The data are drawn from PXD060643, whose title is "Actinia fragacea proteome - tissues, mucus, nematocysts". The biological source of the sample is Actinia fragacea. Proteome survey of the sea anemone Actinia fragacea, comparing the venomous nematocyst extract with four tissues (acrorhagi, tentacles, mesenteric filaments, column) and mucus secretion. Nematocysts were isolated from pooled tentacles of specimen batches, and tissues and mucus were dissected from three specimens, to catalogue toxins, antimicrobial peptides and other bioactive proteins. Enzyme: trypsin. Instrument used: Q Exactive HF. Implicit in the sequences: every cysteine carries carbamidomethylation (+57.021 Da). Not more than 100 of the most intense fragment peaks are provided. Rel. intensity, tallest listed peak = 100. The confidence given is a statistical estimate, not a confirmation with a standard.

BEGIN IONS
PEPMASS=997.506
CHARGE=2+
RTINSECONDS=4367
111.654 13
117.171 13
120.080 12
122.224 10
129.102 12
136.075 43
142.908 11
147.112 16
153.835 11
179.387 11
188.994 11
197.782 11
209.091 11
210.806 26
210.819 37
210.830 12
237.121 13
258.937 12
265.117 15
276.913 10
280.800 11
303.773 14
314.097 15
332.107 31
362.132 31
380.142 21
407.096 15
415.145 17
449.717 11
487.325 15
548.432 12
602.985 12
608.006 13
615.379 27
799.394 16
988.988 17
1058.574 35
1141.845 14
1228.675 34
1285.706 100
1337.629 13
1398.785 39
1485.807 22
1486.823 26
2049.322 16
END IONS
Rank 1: YTDESLGGLDNTIQNIIK - 0.99
Calculated monoisotopic mass: 1993.0004 Da
From protein: Tetratricopeptide repeat protein 38 (LOC116298811, A0A6P8I7E4)
Specificity: one end was not made by the enzyme
Peak annotations: 147.112 -> y1, 487.325 -> y4, 615.379 -> y5, 1058.574 -> y9, 1228.675 -> y11, 1285.706 -> y12, 1398.785 -> y13, 1485.807 -> y14, 265.117 -> b2, 380.142 -> b3, 129.102 -> y1-H2O, 362.132 -> b3-H2O, 237.121 -> a2, 988.988 -> precursor-NH3(2+), 314.097 -> internal-DES-H2O, 332.107 -> internal-DES, 136.075 -> immonium Y, 1486.823 -> y14 M+1